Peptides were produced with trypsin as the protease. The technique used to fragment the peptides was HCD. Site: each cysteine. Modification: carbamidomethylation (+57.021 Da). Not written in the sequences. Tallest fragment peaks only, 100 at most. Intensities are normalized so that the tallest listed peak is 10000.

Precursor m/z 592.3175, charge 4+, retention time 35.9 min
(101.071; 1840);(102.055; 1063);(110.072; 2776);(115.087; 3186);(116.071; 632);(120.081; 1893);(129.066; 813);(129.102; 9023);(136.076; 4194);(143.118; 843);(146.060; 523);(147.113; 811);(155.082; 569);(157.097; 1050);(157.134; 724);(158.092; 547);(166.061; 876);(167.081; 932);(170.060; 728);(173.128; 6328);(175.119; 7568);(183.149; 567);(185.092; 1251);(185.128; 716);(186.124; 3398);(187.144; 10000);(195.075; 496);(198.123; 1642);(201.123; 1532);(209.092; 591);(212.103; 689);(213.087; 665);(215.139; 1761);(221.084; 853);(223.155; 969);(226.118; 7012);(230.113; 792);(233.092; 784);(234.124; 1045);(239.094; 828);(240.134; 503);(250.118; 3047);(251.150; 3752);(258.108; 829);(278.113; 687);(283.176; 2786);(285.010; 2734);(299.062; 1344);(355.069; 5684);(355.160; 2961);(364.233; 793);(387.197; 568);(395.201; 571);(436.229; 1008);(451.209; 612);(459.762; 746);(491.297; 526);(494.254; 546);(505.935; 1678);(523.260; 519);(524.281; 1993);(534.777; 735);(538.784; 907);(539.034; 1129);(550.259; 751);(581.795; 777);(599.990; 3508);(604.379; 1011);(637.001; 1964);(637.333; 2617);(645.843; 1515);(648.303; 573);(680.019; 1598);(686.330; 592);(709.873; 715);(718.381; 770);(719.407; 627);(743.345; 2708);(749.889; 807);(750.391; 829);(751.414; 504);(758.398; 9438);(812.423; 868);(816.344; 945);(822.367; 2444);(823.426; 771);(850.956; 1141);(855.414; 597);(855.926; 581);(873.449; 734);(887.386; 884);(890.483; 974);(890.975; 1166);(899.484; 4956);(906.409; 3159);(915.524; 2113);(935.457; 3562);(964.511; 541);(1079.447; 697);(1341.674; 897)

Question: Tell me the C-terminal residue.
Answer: It is arginine (R).

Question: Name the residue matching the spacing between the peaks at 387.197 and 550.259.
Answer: Taking the difference yields 163.062, in agreement with tyrosine (Y), residue mass 163.063.

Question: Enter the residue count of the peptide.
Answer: 20 amino acid residues.

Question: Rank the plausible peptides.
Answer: TLPQEPGKPQKDEVLRYPDR - secure, 99%

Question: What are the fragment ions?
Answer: 101.07 -> Imm-Q; 102.06 -> Imm-E; 136.08 -> Imm-Y; 158.09 -> y1-NH3; 175.12 -> y1; 187.14 -> a2; 215.14 -> b2; 283.18 -> int(PGK); 355.16 -> int(PQE); 387.20 -> y3; 459.76 -> y7²⁺; 505.94 -> y12³⁺; 524.28 -> y8²⁺; 538.78 -> b10²⁺; 550.26 -> y4; 581.80 -> y9²⁺; 599.99 -> y15³⁺; 637.33 -> y10-NH3²⁺; 645.84 -> y10²⁺; 709.87 -> y11²⁺; 749.89 -> y12-NH3²⁺; 750.39 -> y12-NH3²⁺ isotope; 758.40 -> y12²⁺; 850.96 -> y14²⁺; 890.48 -> y15-H2O²⁺; 890.98 -> y15-NH3²⁺; 899.48 -> y15²⁺